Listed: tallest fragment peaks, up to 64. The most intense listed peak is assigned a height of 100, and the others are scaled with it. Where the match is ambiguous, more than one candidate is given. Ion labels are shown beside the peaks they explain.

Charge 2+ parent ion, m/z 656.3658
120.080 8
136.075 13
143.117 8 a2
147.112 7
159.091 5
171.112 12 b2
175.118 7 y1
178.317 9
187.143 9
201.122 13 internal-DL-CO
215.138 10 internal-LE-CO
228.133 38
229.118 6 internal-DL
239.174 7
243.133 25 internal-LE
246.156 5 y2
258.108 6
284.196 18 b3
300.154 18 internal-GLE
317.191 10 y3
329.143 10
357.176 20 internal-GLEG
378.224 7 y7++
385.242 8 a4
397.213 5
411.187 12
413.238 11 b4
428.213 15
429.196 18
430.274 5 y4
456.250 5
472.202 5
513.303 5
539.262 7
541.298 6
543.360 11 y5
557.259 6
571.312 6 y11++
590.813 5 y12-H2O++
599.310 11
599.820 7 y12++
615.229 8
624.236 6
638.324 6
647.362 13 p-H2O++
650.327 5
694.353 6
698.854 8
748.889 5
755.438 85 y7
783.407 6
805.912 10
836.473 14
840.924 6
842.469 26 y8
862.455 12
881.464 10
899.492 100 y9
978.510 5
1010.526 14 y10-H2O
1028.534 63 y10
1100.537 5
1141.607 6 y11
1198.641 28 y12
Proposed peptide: IGLEGSPDLLAAR
ID confidence: almost certain, 99%
Lower-ranked matches: -
Mods: none | Mass error: -1.8 ppm | Explained intensity: 63% | Cleavages seen: 11 of 12 | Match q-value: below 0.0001 | Measured neutral mass: 1310.717 Da | Peptide ends: one end was not made by the enzyme | Order not fixed by the main ion series: P7-D8

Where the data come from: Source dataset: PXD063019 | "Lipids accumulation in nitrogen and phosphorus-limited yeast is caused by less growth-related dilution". The study covers Yarrowia lipolytica and Rhodotorula toruloides. Conditions of this sample: strain: IFO0880; material: cells; method: label-free data-dependent acquisition, Orbitrap Fusion Lumos. The digesting enzyme was trypsin. Acquired with HCD fragmentation.